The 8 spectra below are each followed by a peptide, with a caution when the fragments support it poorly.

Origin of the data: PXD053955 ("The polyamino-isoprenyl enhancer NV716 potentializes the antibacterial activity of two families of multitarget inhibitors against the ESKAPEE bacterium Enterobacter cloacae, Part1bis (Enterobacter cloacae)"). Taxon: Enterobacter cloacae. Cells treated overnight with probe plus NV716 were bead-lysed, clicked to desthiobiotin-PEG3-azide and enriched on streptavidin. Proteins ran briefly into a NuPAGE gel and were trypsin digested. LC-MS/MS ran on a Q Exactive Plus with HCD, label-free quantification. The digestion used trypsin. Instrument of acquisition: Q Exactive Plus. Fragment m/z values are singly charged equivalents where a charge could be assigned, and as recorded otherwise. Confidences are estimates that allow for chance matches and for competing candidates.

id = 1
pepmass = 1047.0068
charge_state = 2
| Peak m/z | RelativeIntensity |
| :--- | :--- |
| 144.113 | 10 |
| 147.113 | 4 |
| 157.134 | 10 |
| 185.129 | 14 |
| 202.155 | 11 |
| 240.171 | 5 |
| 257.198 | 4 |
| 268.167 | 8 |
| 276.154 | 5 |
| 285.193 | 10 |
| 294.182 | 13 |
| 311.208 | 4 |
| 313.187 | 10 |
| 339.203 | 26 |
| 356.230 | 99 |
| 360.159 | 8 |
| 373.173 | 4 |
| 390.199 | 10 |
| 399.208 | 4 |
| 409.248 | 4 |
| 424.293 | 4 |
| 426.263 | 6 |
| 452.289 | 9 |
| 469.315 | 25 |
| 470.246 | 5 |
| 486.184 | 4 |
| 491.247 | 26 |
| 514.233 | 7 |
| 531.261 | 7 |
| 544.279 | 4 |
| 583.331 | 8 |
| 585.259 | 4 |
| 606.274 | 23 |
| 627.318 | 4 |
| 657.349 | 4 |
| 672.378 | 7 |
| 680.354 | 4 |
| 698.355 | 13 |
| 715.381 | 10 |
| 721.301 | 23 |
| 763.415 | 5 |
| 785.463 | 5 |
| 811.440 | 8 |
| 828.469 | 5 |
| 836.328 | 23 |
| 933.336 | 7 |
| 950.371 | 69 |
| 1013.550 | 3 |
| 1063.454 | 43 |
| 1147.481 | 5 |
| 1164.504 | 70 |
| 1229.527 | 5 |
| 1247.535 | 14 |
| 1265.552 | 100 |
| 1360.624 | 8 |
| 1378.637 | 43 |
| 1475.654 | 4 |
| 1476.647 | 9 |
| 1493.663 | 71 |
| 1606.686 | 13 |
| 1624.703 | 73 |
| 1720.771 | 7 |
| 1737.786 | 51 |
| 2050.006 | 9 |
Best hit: ALK(carb)LMDLTTLNDDDTNEK, 90%
Assigned peaks:
147.113 y1
276.154 y2
390.199 y3
491.247 y4
606.274 y5
721.301 y6
836.328 y7
950.371 y8
1063.454 y9
1164.504 y10
1265.552 y11
1378.637 y12
1493.663 y13
1624.703 y14
1737.786 y15
185.129 b2
356.230 b3
469.315 b4
715.381 b6
828.469 b7
373.173 y3-NH3
1147.481 y10-NH3
1247.535 y11-H2O
1360.624 y12-H2O
1475.654 y13-H2O
1476.647 y13-NH3
1606.686 y14-H2O
1720.771 y15-NH3
339.203 b3-NH3
452.289 b4-NH3
583.331 b5-NH3
698.355 b6-NH3
811.440 b7-NH3
157.134 a2
257.198 int LK(carb)-CO
285.193 int LK(carb)
360.159 int LMD
531.261 int K(carb)LMD

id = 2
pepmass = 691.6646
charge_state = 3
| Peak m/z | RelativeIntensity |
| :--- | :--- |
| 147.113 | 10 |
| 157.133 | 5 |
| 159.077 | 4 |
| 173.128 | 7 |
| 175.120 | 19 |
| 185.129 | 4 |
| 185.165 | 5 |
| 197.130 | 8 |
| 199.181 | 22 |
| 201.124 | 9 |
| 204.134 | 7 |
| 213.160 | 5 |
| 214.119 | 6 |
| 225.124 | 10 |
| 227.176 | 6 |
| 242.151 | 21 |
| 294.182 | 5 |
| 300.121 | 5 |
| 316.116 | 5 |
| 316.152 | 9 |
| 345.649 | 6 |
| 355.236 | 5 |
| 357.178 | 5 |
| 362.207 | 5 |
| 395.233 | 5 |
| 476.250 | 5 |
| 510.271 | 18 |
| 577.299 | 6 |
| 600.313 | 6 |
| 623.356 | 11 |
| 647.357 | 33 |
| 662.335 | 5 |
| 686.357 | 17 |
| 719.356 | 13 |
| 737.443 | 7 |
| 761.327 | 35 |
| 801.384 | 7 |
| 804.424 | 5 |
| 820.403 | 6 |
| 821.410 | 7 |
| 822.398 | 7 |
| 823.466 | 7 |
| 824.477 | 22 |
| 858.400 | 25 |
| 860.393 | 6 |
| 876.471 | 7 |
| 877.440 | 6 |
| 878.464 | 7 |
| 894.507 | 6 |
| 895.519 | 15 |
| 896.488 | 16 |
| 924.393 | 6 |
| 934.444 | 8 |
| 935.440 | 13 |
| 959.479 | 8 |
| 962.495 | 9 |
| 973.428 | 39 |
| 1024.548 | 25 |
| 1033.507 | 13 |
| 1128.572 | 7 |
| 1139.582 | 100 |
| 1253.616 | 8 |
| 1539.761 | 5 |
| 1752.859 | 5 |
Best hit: M(ox)QASGAQAYLVNTGWNGTGK via the M+3 peak, 99%
Assigned peaks:
147.113 y1
204.134 y2
362.207 y4
476.250 y5
662.335 y6
719.356 y7
820.403 y8
934.444 y9
1033.507 y10
761.327 b8
924.393 b9
1128.572 y11-H2O
860.393 b9-CH4SO
821.410 y8 isotope
935.440 y9 isotope

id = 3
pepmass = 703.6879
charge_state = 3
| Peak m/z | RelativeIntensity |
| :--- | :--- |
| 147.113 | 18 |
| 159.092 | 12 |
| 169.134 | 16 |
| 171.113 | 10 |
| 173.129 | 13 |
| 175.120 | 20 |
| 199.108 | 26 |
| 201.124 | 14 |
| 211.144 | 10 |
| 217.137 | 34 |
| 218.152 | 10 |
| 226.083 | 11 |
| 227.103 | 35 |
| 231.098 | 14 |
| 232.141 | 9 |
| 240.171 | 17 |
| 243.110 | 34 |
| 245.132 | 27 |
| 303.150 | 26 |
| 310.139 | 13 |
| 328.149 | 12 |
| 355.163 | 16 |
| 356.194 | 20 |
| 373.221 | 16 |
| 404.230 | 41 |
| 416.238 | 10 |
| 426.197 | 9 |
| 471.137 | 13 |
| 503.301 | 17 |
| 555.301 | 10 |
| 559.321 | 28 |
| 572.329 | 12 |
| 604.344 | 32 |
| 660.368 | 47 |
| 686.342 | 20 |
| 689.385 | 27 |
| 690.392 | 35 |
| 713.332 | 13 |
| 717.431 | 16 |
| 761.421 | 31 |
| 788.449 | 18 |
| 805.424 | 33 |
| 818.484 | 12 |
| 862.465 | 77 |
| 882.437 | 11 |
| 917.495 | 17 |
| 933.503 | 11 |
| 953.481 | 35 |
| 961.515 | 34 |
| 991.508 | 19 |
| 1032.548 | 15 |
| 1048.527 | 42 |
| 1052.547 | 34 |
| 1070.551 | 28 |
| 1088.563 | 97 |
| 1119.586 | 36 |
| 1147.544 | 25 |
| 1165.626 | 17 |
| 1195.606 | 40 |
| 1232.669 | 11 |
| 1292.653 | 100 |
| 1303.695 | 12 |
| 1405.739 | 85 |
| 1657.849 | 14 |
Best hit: MK(carb)IGVMFGNPETTTGGNALK, 85%
Assigned peaks:
147.113 y1
559.321 y6
660.368 y7
761.421 y8
862.465 y9
991.508 y10
1088.563 y11
303.150 b2
416.238 b3
572.329 b5
1070.551 y11-H2O
555.301 b5-NH3
686.342 b6-NH3
243.110 int GNA
310.139 int PET-H2O
328.149 int PET
356.194 int GNAL

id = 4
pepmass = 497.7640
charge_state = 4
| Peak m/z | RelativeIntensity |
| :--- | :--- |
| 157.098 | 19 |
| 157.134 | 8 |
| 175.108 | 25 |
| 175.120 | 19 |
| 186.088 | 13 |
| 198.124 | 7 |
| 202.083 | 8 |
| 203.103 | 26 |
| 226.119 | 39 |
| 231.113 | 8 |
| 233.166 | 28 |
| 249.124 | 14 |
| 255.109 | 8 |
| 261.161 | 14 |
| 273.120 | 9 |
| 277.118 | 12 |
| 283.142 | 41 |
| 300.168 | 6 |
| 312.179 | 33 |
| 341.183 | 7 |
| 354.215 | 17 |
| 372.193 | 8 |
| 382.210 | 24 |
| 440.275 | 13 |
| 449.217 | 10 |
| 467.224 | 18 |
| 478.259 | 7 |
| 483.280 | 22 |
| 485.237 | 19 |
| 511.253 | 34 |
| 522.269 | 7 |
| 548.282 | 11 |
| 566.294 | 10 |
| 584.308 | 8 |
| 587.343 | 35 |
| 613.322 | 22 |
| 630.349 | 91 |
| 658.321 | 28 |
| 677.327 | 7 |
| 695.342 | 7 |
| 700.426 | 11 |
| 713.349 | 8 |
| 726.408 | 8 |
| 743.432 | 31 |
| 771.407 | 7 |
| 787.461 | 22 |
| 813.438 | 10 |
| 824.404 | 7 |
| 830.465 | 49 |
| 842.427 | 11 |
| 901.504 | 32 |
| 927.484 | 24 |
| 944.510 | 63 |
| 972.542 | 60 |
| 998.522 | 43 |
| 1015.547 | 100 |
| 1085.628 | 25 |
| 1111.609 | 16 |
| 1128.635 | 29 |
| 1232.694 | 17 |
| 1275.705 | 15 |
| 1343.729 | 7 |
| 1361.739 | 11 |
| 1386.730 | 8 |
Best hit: TTPQGVEFLANSLFK(carb)HR, 90%
Assigned peaks:
175.120 y1
312.179 y2
483.280 y3
630.349 y4
743.432 y5
830.465 y6
944.510 y7
1015.547 y8
1128.635 y9
1275.705 y10
203.103 b2
485.237 b5
584.308 b6
713.349 b7
613.322 y4-NH3
726.408 y5-NH3
813.438 y6-NH3
927.484 y7-NH3
998.522 y8-NH3
1111.609 y9-NH3
1386.730 y11-H2O
467.224 b5-H2O
566.294 b6-H2O
695.342 b7-H2O
175.108 a2
157.098 int GV
186.088 int QG
198.124 int PQ-CO
202.083 int NS
226.119 int PQ
233.166 int FL-CO
249.124 int EF-CO
255.109 int ANS-H2O
261.161 int FL
273.120 int ANS
277.118 int EF
283.142 int PQG
382.210 int PQGV
511.253 int PQGVE
658.321 int PQGVEF

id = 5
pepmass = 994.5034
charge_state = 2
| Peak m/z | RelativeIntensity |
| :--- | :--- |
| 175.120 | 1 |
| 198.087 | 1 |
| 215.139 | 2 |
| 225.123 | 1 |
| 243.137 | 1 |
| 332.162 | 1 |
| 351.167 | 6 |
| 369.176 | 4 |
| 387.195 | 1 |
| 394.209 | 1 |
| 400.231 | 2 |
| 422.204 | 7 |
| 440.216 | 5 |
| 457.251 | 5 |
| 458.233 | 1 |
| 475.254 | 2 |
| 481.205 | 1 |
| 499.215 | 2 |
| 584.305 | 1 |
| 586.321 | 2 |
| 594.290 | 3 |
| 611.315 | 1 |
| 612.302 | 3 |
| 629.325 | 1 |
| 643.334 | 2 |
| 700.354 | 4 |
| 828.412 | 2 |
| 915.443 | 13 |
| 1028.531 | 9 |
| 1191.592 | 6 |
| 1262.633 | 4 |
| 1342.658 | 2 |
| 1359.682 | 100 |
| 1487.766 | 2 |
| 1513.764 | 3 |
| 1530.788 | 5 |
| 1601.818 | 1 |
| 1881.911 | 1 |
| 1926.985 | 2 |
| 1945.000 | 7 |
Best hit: EIGSAK(carb)PAYISQGWGPQR, 90%
Assigned peaks:
175.120 y1
400.231 y3
457.251 y4
643.334 y5
700.354 y6
828.412 y7
915.443 y8
1028.531 y9
1191.592 y10
1262.633 y11
1359.682 y12
1530.788 y13
1601.818 y14
243.137 b2
629.325 b6
1342.658 y12-NH3
225.123 b2-H2O
369.176 b4-H2O
440.216 b5-H2O
611.315 b6-H2O
612.302 b6-NH3
1513.764 b14-H2O
215.139 a2
332.162 int PAY

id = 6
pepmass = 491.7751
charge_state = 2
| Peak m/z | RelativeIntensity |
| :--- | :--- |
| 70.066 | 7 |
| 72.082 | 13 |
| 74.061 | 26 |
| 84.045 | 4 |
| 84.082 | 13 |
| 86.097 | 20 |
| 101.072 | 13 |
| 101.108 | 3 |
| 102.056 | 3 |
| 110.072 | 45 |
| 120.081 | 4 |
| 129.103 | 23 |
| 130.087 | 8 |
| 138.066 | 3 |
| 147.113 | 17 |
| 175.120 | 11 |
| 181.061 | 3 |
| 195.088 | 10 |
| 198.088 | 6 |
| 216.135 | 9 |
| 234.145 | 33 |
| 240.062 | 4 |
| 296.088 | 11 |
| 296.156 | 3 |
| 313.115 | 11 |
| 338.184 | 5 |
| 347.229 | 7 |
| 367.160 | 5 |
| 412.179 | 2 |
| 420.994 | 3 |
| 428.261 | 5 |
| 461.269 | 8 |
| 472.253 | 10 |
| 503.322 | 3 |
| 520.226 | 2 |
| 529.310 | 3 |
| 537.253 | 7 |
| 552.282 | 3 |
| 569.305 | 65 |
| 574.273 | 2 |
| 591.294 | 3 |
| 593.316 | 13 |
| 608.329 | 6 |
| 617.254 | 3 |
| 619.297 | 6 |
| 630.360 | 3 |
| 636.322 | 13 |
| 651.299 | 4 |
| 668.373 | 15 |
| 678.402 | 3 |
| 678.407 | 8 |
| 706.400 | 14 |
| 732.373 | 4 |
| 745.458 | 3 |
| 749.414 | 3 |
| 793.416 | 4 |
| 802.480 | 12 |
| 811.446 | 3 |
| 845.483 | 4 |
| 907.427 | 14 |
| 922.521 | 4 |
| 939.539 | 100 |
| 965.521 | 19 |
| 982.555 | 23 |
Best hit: HGNK(carb)GVISK, 80% / (carb)-HGNKGVISK, 10%
Assigned peaks, taking the likeliest candidate:
147.113 y1
234.145 y2
347.229 y3
503.322 y5
845.483 y8
195.088 b2
537.253 b5
636.322 b6
749.414 b7
129.103 y1-H2O
130.087 y1-NH3
216.135 y2-H2O
520.226 b5-NH3
619.297 b6-NH3
732.373 b7-NH3
608.329 a6
72.082 V immonium
84.082 K-NH3 immonium
86.097 L/I immonium
101.108 K immonium
110.072 H immonium

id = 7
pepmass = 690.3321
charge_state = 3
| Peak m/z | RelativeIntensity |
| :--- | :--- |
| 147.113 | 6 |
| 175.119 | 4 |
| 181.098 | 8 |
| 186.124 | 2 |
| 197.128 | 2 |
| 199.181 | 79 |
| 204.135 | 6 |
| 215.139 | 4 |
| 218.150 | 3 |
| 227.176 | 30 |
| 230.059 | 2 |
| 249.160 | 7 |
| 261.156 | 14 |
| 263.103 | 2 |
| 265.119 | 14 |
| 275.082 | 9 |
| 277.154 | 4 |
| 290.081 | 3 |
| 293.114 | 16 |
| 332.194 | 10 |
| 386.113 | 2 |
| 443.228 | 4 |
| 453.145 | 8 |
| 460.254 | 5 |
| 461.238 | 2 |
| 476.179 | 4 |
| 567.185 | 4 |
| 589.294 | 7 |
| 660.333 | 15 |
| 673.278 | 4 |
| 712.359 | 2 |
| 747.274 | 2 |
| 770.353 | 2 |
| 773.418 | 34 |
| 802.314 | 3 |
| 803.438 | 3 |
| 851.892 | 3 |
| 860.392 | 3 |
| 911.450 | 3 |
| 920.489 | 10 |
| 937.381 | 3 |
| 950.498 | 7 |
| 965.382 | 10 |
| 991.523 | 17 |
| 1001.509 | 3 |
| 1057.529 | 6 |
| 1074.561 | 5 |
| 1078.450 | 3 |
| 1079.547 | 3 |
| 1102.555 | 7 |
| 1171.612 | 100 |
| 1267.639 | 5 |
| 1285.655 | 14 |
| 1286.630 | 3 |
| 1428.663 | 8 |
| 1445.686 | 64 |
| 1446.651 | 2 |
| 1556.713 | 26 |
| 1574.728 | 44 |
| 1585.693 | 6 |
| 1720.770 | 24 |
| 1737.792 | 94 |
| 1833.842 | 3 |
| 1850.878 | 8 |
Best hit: LLYEC(cam)NPM(cam)AFLAEQAGGK, 55% / LLYE(cam)C(cam)NPMAFLAEQAGGK, 20%
Assigned peaks, taking the likeliest candidate:
147.113 y1
204.135 y2
261.156 y3
332.194 y4
460.254 y5
589.294 y6
660.333 y7
773.418 y8
920.489 y9
991.523 y10
227.176 b2
1737.792 b14
186.124 y2-H2O
443.228 y5-NH3
1720.770 b14-NH3
199.181 a2
249.160 int LY-CO
265.119 int YE-CO
275.082 int C(cam)N
277.154 int LY
290.081 int EC(cam)
293.114 int YE
453.145 int YEC(cam)
461.238 int FLAE
567.185 int YEC(cam)N

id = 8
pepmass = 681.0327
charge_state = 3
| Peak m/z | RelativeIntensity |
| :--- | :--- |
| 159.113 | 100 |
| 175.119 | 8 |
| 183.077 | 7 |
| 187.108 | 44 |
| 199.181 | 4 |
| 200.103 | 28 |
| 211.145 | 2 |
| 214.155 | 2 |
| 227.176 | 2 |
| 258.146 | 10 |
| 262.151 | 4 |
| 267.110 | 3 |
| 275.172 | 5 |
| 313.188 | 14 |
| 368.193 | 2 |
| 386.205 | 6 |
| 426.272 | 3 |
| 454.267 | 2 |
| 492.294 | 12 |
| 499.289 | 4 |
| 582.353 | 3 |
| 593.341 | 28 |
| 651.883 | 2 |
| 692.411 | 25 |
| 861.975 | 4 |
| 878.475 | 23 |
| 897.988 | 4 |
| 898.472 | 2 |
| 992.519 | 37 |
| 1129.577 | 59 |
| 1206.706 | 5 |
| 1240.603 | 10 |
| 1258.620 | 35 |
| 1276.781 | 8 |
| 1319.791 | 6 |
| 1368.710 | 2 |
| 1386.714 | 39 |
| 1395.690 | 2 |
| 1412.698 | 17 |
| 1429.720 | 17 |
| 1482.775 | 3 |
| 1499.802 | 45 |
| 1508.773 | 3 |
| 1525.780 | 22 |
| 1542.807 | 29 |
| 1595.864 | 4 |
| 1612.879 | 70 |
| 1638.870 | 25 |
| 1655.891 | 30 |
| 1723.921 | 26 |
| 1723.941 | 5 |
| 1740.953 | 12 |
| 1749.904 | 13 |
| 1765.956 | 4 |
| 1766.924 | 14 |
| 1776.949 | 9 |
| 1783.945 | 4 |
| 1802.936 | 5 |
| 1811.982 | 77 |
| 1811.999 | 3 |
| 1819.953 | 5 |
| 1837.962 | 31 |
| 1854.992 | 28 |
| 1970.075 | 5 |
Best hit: SVAQLLK(carb)EHNADVTGFIR, 90%
Assigned peaks:
175.119 y1
492.294 y4
593.341 y5
692.411 y6
878.475 y8
992.519 y9
1129.577 y10
1258.620 y11
1429.720 y12
1542.807 y13
1655.891 y14
1783.945 y15
1854.992 y16
187.108 b2
258.146 b3
386.205 b4
499.289 b5
1240.603 y11-H2O
1412.698 y12-NH3
1525.780 y13-NH3
1638.870 y14-NH3
1766.924 y15-NH3
1837.962 y16-NH3
368.193 b4-H2O
159.113 a2
199.181 int LL-CO
200.103 int AQ
227.176 int LL
267.110 int EH
313.188 int AQL
426.272 int AQLL